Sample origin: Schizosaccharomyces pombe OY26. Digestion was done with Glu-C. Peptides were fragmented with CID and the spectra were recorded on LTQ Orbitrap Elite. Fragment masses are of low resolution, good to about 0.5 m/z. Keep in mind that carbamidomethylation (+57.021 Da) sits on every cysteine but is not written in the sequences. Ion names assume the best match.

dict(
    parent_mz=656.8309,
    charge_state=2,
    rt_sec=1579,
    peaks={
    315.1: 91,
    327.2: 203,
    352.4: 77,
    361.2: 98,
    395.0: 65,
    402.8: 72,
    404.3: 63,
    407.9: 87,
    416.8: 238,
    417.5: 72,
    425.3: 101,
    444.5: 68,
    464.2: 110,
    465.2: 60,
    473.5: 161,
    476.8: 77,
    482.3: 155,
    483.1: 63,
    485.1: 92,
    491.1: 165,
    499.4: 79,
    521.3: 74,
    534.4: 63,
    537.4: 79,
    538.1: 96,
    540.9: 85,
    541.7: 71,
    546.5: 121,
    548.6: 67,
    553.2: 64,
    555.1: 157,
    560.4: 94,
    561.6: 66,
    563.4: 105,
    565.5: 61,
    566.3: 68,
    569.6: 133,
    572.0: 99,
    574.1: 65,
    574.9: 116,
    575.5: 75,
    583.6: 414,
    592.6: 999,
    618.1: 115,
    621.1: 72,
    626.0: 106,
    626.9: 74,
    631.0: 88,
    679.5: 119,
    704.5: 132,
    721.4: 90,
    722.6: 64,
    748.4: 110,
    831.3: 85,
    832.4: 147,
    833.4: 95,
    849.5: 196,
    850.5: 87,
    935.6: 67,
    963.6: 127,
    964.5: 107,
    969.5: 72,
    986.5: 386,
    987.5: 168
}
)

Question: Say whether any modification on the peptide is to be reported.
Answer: Nope.

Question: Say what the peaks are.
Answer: 583.6 [b10^2], 986.5 [y8], 327.2 [b3], 849.5 [y7], 987.5 [y8 13C], 832.4 [y7-NH3 or b7-NH3], 704.5 [b6-NH3], 963.6 [b8-NH3], 748.4 [y6], 464.2 [y4 or b4], 425.3 [y7^2 or b7^2], 572.0 [y9^2], 721.4 [b6], 850.5 [y7 13C], 537.4 [a5], 969.5 [y8-NH3]

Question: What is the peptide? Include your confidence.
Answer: {"AVRHTRQMQGE": 0.99}

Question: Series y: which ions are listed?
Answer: y6, y7, y8 and y9.

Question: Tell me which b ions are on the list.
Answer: b3, b6 and b10.

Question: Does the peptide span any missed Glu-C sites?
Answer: No missed sites.

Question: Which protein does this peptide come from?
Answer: Probable pyridoxal 5'-phosphate synthase subunit PDX1 (snz1, O14027), residues 162 to 172.